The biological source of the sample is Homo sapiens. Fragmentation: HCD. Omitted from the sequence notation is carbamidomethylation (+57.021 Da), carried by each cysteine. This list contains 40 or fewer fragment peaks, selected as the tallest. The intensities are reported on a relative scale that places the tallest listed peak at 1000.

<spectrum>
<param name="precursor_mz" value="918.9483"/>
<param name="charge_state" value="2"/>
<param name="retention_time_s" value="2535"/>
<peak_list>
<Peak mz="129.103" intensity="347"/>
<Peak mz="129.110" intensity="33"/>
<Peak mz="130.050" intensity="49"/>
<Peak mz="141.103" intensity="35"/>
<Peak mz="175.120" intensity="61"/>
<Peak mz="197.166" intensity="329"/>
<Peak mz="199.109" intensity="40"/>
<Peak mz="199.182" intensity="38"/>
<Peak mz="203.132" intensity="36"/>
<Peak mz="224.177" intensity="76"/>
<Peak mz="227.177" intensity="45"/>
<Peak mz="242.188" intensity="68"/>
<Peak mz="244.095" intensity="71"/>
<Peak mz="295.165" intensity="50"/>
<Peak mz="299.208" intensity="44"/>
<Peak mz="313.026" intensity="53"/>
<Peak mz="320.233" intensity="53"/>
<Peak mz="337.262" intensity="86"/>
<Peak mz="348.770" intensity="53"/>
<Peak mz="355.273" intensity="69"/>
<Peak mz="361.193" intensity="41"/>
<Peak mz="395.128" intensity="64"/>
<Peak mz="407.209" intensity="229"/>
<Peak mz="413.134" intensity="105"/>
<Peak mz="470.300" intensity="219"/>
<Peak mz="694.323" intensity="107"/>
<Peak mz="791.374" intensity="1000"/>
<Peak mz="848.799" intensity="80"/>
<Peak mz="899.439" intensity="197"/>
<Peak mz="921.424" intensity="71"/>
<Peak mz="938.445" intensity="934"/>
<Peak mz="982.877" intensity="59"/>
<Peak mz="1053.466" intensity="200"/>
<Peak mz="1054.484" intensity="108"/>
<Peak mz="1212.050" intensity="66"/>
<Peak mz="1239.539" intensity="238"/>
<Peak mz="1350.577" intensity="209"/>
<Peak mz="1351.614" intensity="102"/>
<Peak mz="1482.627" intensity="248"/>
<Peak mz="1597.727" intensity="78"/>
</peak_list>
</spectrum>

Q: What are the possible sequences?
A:
1. KILDQGEDFPASEMTR 0.99

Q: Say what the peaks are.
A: y_7 at 791.374 | y_8 at 938.445 | y_13 at 1482.627 | y_11 at 1239.539 | y_3 at 407.209 | b_4 at 470.300 | y_12-17 at 1350.577 | y_9 at 1053.466 | y_6 at 694.323 | b_3-18 at 337.262 | b_2-18 at 224.177 | y_8-17 at 921.424 | int. DQ at 244.095 | b_3 at 355.273 | b_2 at 242.188 | y_1 at 175.120 | int. IL at 227.177 | int. IL-28 at 199.182

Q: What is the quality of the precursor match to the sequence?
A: The theoretical m/z is 918.9435, which gives an error of +5.3 ppm.

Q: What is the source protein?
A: Endoplasmic reticulum resident protein 29 (ERP29, P30040), residues 208 to 223.

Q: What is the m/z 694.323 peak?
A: Ion: y_6. m/z: 694.323. Corresponds to the last 6 residues (ASEMTR), charge 1+.

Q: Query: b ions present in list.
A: b2, b3 and b4.